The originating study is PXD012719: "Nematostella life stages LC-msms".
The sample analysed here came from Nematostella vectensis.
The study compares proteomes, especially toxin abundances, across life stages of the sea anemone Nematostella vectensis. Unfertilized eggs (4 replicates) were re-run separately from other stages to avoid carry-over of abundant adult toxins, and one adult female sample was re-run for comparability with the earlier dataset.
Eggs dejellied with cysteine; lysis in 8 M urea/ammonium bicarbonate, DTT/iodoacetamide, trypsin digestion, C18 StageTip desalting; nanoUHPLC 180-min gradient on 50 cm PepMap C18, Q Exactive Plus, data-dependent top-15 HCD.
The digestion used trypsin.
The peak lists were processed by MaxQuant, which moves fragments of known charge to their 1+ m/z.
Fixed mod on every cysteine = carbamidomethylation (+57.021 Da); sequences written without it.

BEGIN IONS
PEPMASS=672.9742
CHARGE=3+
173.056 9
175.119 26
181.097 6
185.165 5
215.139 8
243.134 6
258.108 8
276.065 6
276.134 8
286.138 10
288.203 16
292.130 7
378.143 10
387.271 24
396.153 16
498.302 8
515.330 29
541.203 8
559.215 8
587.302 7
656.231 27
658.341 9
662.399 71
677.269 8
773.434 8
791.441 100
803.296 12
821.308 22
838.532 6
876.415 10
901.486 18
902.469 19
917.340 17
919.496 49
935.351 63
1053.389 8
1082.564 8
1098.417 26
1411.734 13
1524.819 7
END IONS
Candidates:
1) EEHYDFNYQEFQVLR (confidence 0.99)
PTMs: none | Molecular formula: C92H125N23O29 | Theoretical neutral mass: 2015.9014 Da | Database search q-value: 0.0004 | Observed mass: 2015.901 Da
Interpreted peaks:
- 175.119: y1
- 258.108: internal QE
- 276.134: internal FQ
- 288.203: y2
- 292.130: internal YQ
- 378.143: b3-H2O
- 387.271: y3
- 396.153: b3
- 498.302: y4-NH3
- 515.330: y4
- 541.203: b4-H2O
- 559.215: b4
- 656.231: b5-H2O
- 662.399: y5
- 773.434: y6-H2O
- 791.441: y6
- 803.296: b6-H2O
- 821.308: b6
- 901.486: y7-H2O
- 902.469: y7-NH3
- 917.340: b7-H2O
- 919.496: y7
- 935.351: b7
- 1082.564: y8
- 1098.417: b8